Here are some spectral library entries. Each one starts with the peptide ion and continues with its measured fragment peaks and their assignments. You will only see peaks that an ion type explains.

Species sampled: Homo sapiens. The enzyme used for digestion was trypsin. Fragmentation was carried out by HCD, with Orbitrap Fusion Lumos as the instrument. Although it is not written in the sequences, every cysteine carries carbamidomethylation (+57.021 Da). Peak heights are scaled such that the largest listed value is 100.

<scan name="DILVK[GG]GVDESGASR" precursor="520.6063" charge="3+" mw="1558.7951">
<masses>1119.549 877.406 820.383 721.316 666.352 609.812 606.286 560.276 551.274 514.264 477.245 455.299 399.237 390.211 342.206 333.190 300.166 262.153 229.119 201.123 175.119</masses>
<heights>14 57 10 27 11 16 16 37 6 5 26 12 9 14 17 3 4 4 33 100 3</heights>
<annotation>"y10" "y9" "y8" "y7" "y12(2+)" "y11(2+)" "y6" "y10(2+)" "y10-H2O(2+)" "internal K[GG]GVD" "y5" "internal LVK[GG]" "internal VK[GG]G" "y4" "b3" "y3" "internal K[GG]G" "y2" "b2" "a2" "y1"</annotation>
</scan>
Assignment confidence: 99%

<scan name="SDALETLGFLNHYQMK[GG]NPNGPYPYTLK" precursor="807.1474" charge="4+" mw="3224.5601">
<masses>1263.637 1249.110 1248.617 1149.596 1132.572 1052.537 938.498 904.129 881.478 832.746 730.369 621.363 575.300 566.791 387.185 361.248 359.195 314.170 274.104 260.198 246.108 215.138 212.104 203.066 187.144 185.128 175.072 157.132</masses>
<heights>25 31 15 100 16 16 45 9 23 8 8 33 31 10 18 10 10 8 100 6 7 8 8 50 15 14 14 7</heights>
<annotation>"y11" "y20(2+) M+1" "y20(2+)" "y10" "y10-NH3" "y9" "y8" "y22(3+)" "y7" "y20(3+)" "b7" "y5" "y10(2+)" "y10-NH3(2+)" "b4" "y3" "a4" "internal ALE" "b3" "y2" "a3" "internal TL" "internal NP" "b2" "internal TL-CO" "internal AL" "a2" "internal AL-CO"</annotation>
</scan>
Assignment confidence: 99%